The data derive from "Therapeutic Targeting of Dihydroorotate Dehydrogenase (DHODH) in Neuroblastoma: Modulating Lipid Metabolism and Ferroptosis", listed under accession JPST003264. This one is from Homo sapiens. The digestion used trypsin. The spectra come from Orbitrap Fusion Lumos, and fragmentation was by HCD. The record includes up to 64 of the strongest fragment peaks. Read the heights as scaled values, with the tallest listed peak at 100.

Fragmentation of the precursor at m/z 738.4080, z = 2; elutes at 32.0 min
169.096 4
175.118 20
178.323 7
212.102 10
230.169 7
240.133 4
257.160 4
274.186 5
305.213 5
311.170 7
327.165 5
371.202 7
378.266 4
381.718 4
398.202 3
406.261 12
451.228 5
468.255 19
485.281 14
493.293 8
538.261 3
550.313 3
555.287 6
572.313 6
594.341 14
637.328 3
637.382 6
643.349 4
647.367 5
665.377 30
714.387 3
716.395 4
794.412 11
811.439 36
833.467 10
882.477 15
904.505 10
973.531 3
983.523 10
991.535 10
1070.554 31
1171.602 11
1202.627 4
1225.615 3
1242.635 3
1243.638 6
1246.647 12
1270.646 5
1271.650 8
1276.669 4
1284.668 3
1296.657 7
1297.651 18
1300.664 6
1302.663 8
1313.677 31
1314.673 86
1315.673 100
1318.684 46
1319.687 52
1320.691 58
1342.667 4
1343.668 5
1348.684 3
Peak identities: y1 = 175.118 | int APA = 240.133 | y2-NH3 = 257.160 | y2 = 274.186 | intact tag = 305.213 | int PNV = 311.170 | int PAAS = 327.165 | y3-NH3 = 371.202 | a1 = 378.266 | int SPNV = 398.202 | b1 = 406.261 | y4-NH3 = 468.255 | y4 = 485.281 | b2 = 493.293 | int PAASPN = 538.261 | y5-NH3 = 555.287 | y5 = 572.313 | b3 = 594.341 | a4 = 637.382 | y6 = 643.349 | b4-H2O = 647.367 | b4 = 665.377 | y7 = 714.387 | y8-NH3 = 794.412 | y8 = 811.439 | b6 = 833.467 | y9 = 882.477 | b7 = 904.505 | b8-H2O = 973.531 | y10 = 983.523 | b8 = 991.535 | y11 = 1070.554 | b10 = 1202.627 | b11-NH3 = 1284.668
Sequence: [+304.2071]-TSTAPAASPNVR
Certainty: very high, 99%
Mods: a TMTpro tag on the N-terminus
Theoretical neutral mass: 1474.8064 Da
Precursor mass error: -3.4 ppm
Matched intensity: 39%
Protein: Pyruvate carboxylase, mitochondrial (PC, P11498)
Protein positions: 19-30
Observed mass: 1474.801 Da